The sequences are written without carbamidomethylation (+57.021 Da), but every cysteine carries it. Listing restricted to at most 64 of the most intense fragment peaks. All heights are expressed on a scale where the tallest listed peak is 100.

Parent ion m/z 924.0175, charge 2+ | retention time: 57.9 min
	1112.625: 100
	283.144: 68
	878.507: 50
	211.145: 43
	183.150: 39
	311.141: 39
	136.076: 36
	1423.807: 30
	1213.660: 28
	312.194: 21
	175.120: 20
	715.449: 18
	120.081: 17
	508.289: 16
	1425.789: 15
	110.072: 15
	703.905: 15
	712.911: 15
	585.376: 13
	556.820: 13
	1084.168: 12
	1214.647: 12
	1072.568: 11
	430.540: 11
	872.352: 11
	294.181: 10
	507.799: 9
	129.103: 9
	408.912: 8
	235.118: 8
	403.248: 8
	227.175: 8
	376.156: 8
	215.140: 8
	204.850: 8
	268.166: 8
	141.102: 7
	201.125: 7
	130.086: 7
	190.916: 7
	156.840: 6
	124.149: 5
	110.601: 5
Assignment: YFLPITPHYVTQVIR, probability 99%
PTMs: none
Theoretical neutral mass: 1846.0141 Da
Backbone bonds with an ion: 8 of 14
Species: Homo sapiens
Neutral mass: 1846.020 Da
Residues the ladder does not order: Y1-F2, P4-I5, V10-I14
What each peak is:
175.120 → y1
715.449 → y6
878.507 → y7
508.289 → y8^2+
1112.625 → y9
556.820 → y9^2+
1213.660 → y10
1423.807 → y12
311.141 → b2
703.905 → y12-NH3^2+
283.144 → a2
183.150 → int LP-CO
201.125 → int VT
211.145 → int LP
215.140 → int IT
235.118 → int PH
294.181 → int PIT-H2O
312.194 → int PIT
110.072 → imm. H
120.081 → imm. F
136.076 → imm. Y

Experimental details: Sampled organism(s): Homo sapiens. The fragmentation method was HCD.